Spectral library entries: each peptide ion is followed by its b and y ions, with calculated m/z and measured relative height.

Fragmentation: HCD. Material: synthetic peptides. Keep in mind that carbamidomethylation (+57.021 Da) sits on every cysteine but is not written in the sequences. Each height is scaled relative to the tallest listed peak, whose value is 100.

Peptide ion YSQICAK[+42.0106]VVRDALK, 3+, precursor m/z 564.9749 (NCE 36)
147.113 [58%][y1] 251.103 [20%][b2] 260.197 [22%][y2] 331.234 [20%][y3] 351.219 [1%][y6++]
379.161 [9%][b3] 400.753 [3%][y7++] 446.261 [5%][y4] 485.806 [13%][y8++] 492.245 [1%][b4]
521.324 [29%][y9++] 601.340 [100%][y10++] 602.362 [29%][y5] 657.882 [55%][y11++] 701.430 [39%][y6]
721.911 [12%][y12++] 765.427 [37%][y13++] 800.499 [51%][y7] 970.604 [44%][y8] 1041.641 [55%][y9]
1201.672 [65%][y10] 1314.756 [16%][y11]

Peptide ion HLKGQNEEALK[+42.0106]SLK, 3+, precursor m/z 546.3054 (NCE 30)
147.113 [28%][y1] 251.150 [36%][b2] 260.197 [13%][y2] 282.666 [8%][b5++] 315.713 [6%][y5++]
339.688 [8%][b6++] 347.229 [38%][y3] 351.231 [8%][y6++] 379.245 [3%][b3] 404.209 [33%][b7++]
436.267 [2%][b4] 468.730 [31%][b8++] 504.249 [23%][b9++] 517.334 [53%][y4] 560.791 [10%][b10++]
564.325 [27%][b5] 630.419 [56%][y5] 645.844 [7%][b11++] 678.368 [9%][b6] 689.360 [8%][b12++]
693.883 [22%][y12++] 701.456 [100%][y6] 745.902 [2%][b13++] 750.425 [26%][y13++] 807.411 [7%][b7]
830.498 [73%][y7] 936.453 [2%][b8] 959.541 [22%][y8] 1007.490 [4%][b9] 1073.584 [5%][y9]
1120.575 [5%][b10] 1258.664 [3%][y11]

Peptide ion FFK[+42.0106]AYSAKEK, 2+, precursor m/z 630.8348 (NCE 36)
147.113 [14%][y1] 276.155 [18%][y2] 295.144 [18%][b2] 404.250 [27%][y3] 465.250 [56%][b3]
475.287 [20%][y4] 483.766 [22%][y8++] 536.287 [6%][b4] 557.301 [13%][y9++] 562.320 [41%][y5]
725.383 [60%][y6] 796.420 [100%][y7] 966.525 [62%][y8] 1113.594 [9%][y9] 1114.557 [2%][b9]

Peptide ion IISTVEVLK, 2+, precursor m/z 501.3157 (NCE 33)
147.113 [8%][y1] 227.175 [16%][b2] 260.197 [9%][y2] 314.207 [1%][b3] 359.265 [9%][y3]
488.308 [7%][y4] 587.376 [7%][y5] 688.424 [8%][y6] 775.456 [100%][y7] 888.540 [17%][y8]

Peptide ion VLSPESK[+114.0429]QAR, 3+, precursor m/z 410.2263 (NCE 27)
175.119 [5%][y1] 213.160 [19%][b2] 246.156 [7%][y2] 300.192 [3%][b3] 352.196 [2%][y5++]
374.215 [12%][y3] 416.717 [2%][y6++] 465.244 [100%][y7++] 508.760 [59%][y8++] 527.780 [1%][b9++]
565.302 [2%][y9++] 616.353 [7%][y4] 703.385 [27%][y5] 832.427 [21%][y6] 929.480 [9%][y7]

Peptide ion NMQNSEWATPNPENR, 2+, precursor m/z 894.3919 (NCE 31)
175.119 [5%][y1] 246.091 [9%][b2] 289.162 [13%][y2] 374.149 [17%][b3] 488.192 [6%][b4]
515.257 [30%][y4] 575.224 [5%][b5] 629.300 [4%][y5] 704.267 [2%][b6] 726.353 [100%][y6]
827.401 [50%][y7] 890.346 [2%][b7] 898.438 [49%][y8] 961.383 [3%][b8] 1062.431 [2%][b9]
1084.517 [42%][y9] 1213.560 [15%][y10] 1300.592 [16%][y11] 1414.635 [18%][y12] 1542.693 [3%][y13]

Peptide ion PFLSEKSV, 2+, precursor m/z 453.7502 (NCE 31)
118.086 [12%][y1] 205.118 [35%][y2] 245.128 [100%][b2] 333.213 [37%][y3] 351.695 [2%][b6++]
358.213 [17%][b3] 395.211 [10%][b7++] 445.245 [12%][b4] 462.256 [13%][y4] 549.288 [42%][y5]
574.287 [9%][b5] 662.372 [60%][y6] 702.382 [8%][b6] 789.414 [2%][b7] 809.440 [39%][y7]

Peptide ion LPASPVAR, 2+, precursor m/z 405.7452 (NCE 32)
175.119 [22%][y1] 211.144 [8%][b2] 221.642 [5%][y4++] 246.156 [3%][y2] 265.158 [2%][y5++]
345.224 [3%][y3] 349.203 [47%][y7++] 442.277 [44%][y4] 529.309 [73%][y5] 600.346 [100%][y6]
697.399 [41%][y7]

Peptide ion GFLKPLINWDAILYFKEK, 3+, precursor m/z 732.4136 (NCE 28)
147.113 [5%][y1] 205.097 [18%][b2] 276.155 [5%][y2] 318.181 [15%][b3] 404.250 [10%][y3]
414.237 [8%][y6++] 442.274 [3%][b8++] 446.276 [5%][b4] 470.779 [10%][y7++] 506.297 [10%][y8++]
535.313 [5%][b9++] 551.319 [26%][y4] 563.811 [8%][y9++] 592.827 [28%][b10++] 628.345 [23%][b11++]
656.413 [15%][b6] 656.850 [15%][y10++] 684.887 [5%][b12++] 713.872 [10%][y11++] 714.382 [69%][y5]
769.497 [33%][b7] 770.414 [3%][y12++] 827.466 [87%][y6] 875.482 [100%][y14++] 883.540 [51%][b8]
939.530 [26%][y15++] 940.550 [41%][y7] 996.072 [10%][y16++] 1011.587 [38%][y8] 1025.064 [8%][b17++]
1069.619 [5%][b9] 1126.614 [36%][y9] 1184.646 [10%][b10] 1255.683 [31%][b11] 1312.694 [10%][y10]
1368.767 [8%][b12] 1426.737 [8%][y11]

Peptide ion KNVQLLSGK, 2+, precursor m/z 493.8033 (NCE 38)
147.113 [94%][y1] 204.134 [58%][y2] 243.145 [13%][b2] 291.166 [100%][y3] 342.214 [10%][b3]
404.250 [52%][y4] 470.272 [10%][b4] 517.334 [39%][y5] 583.356 [23%][b5] 645.393 [26%][y6]
696.440 [10%][b6] 744.461 [42%][y7] 858.504 [35%][y8]

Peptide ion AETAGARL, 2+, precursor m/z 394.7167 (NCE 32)
201.087 [38%][b2] 244.153 [3%][y5++] 288.203 [3%][y2] 294.677 [1%][y6++] 302.135 [5%][b3]
329.169 [2%][b7++] 359.240 [5%][y3] 416.262 [77%][y4] 487.299 [53%][y5] 588.346 [100%][y6]
717.389 [8%][y7]

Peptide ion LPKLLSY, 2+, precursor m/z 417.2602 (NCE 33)
182.081 [100%][y1] 211.144 [8%][b2] 269.113 [64%][y2] 339.239 [80%][b3] 360.718 [82%][y6++]
382.197 [4%][y3] 452.323 [73%][b4] 495.281 [5%][y4] 565.407 [11%][b5] 623.376 [40%][y5]
652.439 [14%][b6] 720.429 [87%][y6]